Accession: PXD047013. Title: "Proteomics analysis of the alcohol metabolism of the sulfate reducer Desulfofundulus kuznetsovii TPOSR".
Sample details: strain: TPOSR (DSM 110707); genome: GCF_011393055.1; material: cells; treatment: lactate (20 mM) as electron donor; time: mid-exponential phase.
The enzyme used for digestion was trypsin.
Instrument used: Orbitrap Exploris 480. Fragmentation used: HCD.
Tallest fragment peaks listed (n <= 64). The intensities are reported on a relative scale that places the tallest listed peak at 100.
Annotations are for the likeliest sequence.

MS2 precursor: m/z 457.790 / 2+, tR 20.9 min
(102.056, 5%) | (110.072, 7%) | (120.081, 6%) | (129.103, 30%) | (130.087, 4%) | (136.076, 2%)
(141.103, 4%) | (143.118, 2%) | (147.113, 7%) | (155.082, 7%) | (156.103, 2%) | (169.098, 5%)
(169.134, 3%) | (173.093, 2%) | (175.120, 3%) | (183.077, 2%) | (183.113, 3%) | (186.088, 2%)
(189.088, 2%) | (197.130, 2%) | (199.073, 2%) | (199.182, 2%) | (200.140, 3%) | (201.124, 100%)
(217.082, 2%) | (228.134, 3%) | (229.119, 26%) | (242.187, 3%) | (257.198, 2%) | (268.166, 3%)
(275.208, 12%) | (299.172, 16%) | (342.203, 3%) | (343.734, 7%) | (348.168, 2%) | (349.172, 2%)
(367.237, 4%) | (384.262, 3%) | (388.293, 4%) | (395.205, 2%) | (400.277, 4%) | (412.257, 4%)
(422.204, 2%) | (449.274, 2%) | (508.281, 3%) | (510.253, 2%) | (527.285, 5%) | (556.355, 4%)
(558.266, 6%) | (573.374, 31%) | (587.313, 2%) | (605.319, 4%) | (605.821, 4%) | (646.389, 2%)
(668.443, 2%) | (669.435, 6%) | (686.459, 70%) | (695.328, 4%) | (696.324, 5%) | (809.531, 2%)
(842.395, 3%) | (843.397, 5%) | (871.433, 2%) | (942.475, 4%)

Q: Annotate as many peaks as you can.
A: 147.11 is y1 | 275.21 is y2 | 388.29 is y3 | 573.37 is y5 | 686.46 is y6 | 343.73 is y6²⁺ | 400.28 is y7²⁺ | 229.12 is b2 | 342.20 is b3 | 527.29 is b5 | 129.10 is y1-H2O | 130.09 is y1-NH3 | 257.20 is y2-H2O | 669.44 is y6-NH3 | 510.25 is b5-NH3 | 201.12 is a2 | 449.27 is precursor-NH3²⁺ | 186.09 is int(NA) | 200.14 is int(LN-CO) | 228.13 is int(LN) | 242.19 is int(IK) | 299.17 is int(LNA) | 412.26 is int(ILNA)

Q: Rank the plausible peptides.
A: DILNAIKK
Match probability: 98%
Probable co-eluting peptide: EASEAKPAVVFHYGYR, 4+, precursor 456.73. Ions: 175.12 is y1 | 395.21 is y3 | 558.27 is y4 | 695.33 is y5 | 842.40 is y6